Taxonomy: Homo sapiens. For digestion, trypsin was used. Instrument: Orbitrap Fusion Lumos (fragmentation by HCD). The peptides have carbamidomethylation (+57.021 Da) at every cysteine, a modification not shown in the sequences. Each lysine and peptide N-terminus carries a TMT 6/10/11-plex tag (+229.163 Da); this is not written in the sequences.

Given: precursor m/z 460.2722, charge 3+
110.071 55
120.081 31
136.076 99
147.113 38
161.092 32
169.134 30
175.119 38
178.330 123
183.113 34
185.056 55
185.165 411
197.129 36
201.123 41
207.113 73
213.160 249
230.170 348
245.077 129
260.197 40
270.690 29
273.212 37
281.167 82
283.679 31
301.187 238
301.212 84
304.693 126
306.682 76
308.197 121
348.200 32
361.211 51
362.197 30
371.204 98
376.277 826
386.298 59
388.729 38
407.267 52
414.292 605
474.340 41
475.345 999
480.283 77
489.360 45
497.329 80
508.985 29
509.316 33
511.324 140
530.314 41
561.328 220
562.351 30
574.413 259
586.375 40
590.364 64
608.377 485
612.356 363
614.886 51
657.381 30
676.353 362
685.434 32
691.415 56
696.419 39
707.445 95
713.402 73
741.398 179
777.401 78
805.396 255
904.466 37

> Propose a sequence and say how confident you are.
#1 ALM[Oxidation]DEVVK: 99%

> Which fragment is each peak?
376.28 is y1+ +K, 475.35 is y2+ +V, 574.41 is y3+ +V, 414.29 is b2+ +AL, 561.33 is b3+ +M[Oxidation], 676.35 is b4+ +D, 805.40 is b5+ +E, 904.47 is b6+ +V, 497.33 is b3-CH4SO+, 612.36 is b4-CH4SO+, 741.40 is b5-CH4SO+, 273.21 is a1+, 386.30 is a2+, 777.40 is a5+, 245.08 is internal-DE, 230.17 is tag ion